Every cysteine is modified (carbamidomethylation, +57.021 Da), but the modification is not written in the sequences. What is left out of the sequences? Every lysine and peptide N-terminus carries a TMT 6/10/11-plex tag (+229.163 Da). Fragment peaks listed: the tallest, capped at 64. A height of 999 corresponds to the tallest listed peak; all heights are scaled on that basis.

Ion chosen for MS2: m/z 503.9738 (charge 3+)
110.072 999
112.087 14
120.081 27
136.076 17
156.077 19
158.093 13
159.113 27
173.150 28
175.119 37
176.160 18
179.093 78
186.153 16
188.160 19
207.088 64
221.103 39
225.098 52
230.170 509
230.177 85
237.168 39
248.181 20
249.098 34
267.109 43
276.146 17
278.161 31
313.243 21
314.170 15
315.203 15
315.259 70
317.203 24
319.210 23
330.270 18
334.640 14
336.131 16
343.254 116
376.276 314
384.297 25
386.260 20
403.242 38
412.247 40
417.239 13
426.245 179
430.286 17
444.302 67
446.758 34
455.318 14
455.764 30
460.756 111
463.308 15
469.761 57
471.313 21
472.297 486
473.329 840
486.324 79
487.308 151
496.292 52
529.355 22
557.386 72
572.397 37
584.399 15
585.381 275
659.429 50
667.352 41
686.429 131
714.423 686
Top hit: LEIEHSVPK - 0.99
PTMs: only the fixed ones
Elemental formula: C63[13C]8H118N14[15N]2O19
Calculated mass: 1508.8968 Da
Matched intensity: 81%
Bond coverage: 8 of 8
Taxon: Homo sapiens
Measured neutral mass: 1508.900 Da
Stretches of unproven order: none
Fragment annotation: 376.28: y1 | 473.33: y2 | 237.17: y2++ | 572.40: y3 | 659.43: y4 | 343.25: b1 | 472.30: b2 | 585.38: b3 | 714.42: b4 | 426.25: b5++ | 469.76: b6++ | 455.32: y2-H2O | 417.24: b5-H2O++ | 460.76: b6-H2O++ | 315.26: a1 | 444.30: a2 | 557.39: a3 | 686.43: a4 | 207.09: int(HS-H2O) | 225.10: int(HS) | 249.10: int(EH-H2O) | 267.11: int(EH) | 110.07: imm. H | 230.17: intact tag

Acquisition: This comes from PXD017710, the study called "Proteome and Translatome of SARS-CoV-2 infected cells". The specimen is from Homo sapiens. Recorded for this sample: run type: fraction series; material: cells; fraction: 4. Digestion: trypsin. The fragmentation method was HCD, and the measurements were made on Q Exactive HF.